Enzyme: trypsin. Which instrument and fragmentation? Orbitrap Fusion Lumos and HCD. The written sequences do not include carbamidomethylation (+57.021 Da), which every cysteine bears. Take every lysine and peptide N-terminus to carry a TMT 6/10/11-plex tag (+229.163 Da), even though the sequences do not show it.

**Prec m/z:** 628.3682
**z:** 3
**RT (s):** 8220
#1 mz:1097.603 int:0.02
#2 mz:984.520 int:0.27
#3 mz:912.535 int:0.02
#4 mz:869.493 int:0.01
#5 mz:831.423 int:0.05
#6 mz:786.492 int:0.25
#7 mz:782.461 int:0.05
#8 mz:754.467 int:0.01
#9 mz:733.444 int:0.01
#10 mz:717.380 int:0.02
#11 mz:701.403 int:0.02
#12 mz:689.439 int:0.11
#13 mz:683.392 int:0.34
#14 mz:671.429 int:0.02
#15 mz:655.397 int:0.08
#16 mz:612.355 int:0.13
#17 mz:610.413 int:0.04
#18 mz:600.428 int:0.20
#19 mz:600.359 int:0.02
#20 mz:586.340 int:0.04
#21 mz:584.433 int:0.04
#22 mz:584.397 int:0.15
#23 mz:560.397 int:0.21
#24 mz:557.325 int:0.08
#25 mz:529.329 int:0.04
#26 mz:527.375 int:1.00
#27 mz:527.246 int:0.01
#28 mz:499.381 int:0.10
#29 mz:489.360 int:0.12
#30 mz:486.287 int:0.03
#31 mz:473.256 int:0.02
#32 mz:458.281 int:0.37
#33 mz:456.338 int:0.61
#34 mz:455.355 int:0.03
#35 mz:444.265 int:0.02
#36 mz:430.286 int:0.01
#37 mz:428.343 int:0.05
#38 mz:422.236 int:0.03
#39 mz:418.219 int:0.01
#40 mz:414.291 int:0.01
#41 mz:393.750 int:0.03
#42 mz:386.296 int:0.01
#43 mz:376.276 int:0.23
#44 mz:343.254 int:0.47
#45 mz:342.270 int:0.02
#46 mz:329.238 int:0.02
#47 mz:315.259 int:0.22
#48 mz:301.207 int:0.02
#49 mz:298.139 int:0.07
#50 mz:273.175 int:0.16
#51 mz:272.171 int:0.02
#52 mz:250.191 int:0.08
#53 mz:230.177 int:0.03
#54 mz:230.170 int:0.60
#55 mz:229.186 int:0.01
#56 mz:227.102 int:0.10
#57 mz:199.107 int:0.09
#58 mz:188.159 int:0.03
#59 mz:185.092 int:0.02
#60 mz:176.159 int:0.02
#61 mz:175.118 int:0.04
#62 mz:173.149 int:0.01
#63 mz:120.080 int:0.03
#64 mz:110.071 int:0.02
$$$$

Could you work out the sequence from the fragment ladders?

Precursor at m/z 628.3682 and 3+, hence neutral mass 1882.083 Da.

We read the y series from the C-terminus, starting from water plus a proton (19.018):
y1 376.276: +357.258 = K(+229.16)
y2 489.360: +113.084 = L/I
y3 560.397: +71.037 = A
y4 689.439: +129.042 = E
y5 786.492: +97.053 = P
Subtracting the last y ion from MH+: 1096.60 = a gap, left open

Series: b; read from: N-terminus; start: a proton (1.007):
b1 343.254: +342.247 = L/I with the terminal +229.16
b2 458.281: +115.027 = D
b4 612.355: +154.074 = a gap that could be G + P
b5 683.392: +71.037 = A
b6 782.461: +99.069 = V
b7 869.493: +87.032 = S
b8 984.520: +115.027 = D
b9 1097.603: +113.083 = L/I

The steps fix LD<gap 154.074>AVSDLPEALK, where a mass stands for residues that they leave open. L = Leu or Ile.

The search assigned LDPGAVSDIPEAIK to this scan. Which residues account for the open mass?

PG accounts for the 154.074 gap (calc. 154.074).
Its calculated mass is 1882.082 Da, and the precursor gives 1882.083.

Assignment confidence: 99%
Labelled peaks: [(376.276, "y1"), (489.360, "y2"), (560.397, "y3"), (689.439, "y4"), (786.492, "y5"), (393.750, "y5^2+"), (343.254, "b1"), (458.281, "b2"), (612.355, "b4"), (683.392, "b5"), (782.461, "b6"), (869.493, "b7"), (984.520, "b8"), (1097.603, "b9"), (671.429, "y4-18"), (315.259, "a1"), (430.286, "a2"), (655.397, "a5"), (754.467, "a6"), (199.107, "internal PE-28"), (227.102, "internal PE"), (298.139, "internal PEA"), (527.246, "internal PGAVSD"), (230.170, "cleaved tag")]